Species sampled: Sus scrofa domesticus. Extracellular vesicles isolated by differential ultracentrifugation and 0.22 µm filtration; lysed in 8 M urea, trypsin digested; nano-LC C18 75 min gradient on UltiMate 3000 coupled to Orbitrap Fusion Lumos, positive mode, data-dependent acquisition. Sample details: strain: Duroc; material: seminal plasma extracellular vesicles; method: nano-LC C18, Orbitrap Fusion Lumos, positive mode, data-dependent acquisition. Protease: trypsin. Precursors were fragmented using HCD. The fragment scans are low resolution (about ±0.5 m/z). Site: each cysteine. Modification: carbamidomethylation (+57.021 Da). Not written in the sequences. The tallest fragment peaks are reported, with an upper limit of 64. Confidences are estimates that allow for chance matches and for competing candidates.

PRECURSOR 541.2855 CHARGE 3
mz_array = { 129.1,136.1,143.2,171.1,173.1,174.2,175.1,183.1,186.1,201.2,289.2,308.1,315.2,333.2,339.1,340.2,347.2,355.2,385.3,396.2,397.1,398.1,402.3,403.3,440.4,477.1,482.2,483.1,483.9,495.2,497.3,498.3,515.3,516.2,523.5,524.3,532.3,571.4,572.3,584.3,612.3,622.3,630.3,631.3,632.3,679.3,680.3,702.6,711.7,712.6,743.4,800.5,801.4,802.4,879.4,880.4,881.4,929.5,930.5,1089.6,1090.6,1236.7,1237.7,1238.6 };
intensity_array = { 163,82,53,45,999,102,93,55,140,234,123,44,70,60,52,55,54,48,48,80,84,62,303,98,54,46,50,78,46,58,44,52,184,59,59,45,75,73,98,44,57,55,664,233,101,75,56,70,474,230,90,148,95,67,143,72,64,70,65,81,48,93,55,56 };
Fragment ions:
* 175.1 = y(1) +R
* 289.2 = y(2) +N
* 402.3 = y(3) +L
* 515.3 = y(4) +I
* 630.3 = y(5) +S[+27.9949]
* 743.4 = y(6) +L
* 800.5 = y(7) +G
* 929.5 = y(8) +E
* 1089.6 = y(9) +C
* 1236.7 = y(10) +F
* 711.7 = y(12)(2+) +GK
* 201.2 = b(2) +SL
* 347.2 = b(6)(2+)
* 879.4 = b(8) +EG
* 440.4 = b(8)(2+)
* 385.3 = y(3)-NH3
* 498.3 = y(4)-NH3
* 612.3 = y(5)-H2O
* 183.1 = b(2)-H2O
* 173.1 = a(2)
* 403.3 = y(3) isotope
* 631.3 = y(5) isotope
* 801.4 = y(7) isotope
* 880.4 = b(8) isotope
* 1090.6 = y(9) isotope
* 1237.7 = y(10) isotope
Ranking:
1. SLGKFCEGLS[+27.9949]ILNR [probable]
Modified residues: formylation on S10; Monoisotopic mass: 1620.8294 Da; Mass error: +3.3 ppm; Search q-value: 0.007; Measured neutral mass: 1620.835 Da; Residues whose order the peaks leave open: S1-L2, G3-K4